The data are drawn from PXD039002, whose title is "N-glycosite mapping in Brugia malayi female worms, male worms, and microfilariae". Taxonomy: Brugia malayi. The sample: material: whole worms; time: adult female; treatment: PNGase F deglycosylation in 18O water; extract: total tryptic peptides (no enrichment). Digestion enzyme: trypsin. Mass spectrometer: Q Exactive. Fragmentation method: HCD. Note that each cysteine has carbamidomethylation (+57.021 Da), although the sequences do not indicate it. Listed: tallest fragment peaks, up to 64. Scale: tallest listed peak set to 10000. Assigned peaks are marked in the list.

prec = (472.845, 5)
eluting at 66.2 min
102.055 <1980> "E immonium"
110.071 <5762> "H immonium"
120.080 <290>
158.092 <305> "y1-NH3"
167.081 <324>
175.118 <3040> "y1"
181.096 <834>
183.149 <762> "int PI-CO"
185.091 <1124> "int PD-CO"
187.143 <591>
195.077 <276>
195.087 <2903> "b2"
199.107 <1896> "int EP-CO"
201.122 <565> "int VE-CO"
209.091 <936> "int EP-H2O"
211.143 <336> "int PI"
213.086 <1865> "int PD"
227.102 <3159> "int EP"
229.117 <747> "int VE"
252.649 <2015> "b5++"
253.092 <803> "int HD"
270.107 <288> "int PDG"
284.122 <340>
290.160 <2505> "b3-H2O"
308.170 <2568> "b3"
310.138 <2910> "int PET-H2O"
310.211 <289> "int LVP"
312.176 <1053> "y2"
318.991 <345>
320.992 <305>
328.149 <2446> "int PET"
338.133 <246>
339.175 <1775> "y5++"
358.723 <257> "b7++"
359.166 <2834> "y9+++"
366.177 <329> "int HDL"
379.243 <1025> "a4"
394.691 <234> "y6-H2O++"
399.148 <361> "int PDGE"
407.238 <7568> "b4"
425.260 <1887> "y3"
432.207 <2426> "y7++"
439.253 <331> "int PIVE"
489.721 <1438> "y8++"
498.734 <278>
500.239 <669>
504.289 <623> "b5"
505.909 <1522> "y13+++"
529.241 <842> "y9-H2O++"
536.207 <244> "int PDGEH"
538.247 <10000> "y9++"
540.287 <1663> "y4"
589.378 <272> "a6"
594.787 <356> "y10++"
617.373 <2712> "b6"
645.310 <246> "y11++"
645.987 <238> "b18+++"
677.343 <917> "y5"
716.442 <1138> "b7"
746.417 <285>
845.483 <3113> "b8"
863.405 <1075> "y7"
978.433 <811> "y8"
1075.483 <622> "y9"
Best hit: HGLVPIVEPETLPDGEHDLHR, confident, 99%
Modified residues: none
Formula: C104H162N30O33
Matched intensity: 95%
Backbone bonds with an ion: 17 of 20
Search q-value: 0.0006
Protein: Fructose-bisphosphate aldolase (bma-aldo-1, A0A0H5S7G0)
Position in protein: 181-201
Taxon: Brugia malayi
Precursor neutral mass: 2359.189 Da
Peptide ends: one end was not made by the enzyme